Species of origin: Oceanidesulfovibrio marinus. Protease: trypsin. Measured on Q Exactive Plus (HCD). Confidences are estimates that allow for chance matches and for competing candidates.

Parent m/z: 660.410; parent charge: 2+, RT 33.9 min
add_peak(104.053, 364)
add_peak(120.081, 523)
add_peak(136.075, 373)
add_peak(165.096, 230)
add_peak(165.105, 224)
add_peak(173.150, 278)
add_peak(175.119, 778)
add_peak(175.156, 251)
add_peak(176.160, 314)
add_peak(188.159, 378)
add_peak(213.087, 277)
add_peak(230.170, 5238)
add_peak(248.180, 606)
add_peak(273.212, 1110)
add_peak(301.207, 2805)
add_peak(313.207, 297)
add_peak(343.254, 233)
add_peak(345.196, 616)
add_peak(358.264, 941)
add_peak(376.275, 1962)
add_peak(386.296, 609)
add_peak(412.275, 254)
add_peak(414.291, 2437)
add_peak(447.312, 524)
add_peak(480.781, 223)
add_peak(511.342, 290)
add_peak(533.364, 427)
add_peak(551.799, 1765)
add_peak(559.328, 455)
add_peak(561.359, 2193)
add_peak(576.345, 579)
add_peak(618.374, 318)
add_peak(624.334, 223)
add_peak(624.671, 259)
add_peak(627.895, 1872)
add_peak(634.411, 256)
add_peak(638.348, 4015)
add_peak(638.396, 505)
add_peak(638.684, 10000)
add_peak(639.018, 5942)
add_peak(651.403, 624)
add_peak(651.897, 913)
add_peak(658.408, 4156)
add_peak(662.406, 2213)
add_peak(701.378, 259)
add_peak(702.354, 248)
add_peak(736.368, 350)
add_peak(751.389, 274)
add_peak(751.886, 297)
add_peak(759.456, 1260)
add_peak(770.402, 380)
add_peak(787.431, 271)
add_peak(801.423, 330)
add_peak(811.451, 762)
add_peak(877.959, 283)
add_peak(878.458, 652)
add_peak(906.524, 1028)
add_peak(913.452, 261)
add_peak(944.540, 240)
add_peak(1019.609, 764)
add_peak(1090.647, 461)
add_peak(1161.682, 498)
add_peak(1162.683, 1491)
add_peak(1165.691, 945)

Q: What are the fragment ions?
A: 120.081 -> imm(F) | 230.170 -> intact tag | 273.212 -> a1 | 301.207 -> b1 | 358.264 -> y1-H2O | 376.275 -> y1 | 386.296 -> a2 | 414.291 -> b2 | 447.312 -> y2 | 533.364 -> a3 | 561.359 -> b3 | 634.411 -> a4 | 651.403 -> p-H2O++ | 651.897 -> p-NH3++ | 658.408 -> y4 | 662.406 -> b4 | 759.456 -> b5 | 906.524 -> y6 | 944.540 -> b7 | 1019.609 -> y7

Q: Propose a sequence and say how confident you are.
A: [TMT6plex]-ALFTPNAK[TMT6plex]
Match confidence: very high, 99%
Lower-ranked matches: none

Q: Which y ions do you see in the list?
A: y1, y2, y4, y6 and y7.

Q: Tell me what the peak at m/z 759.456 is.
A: Assignment for m/z 759.456: b5, i.e. the first 5 residues (ALFTP), charge 1+.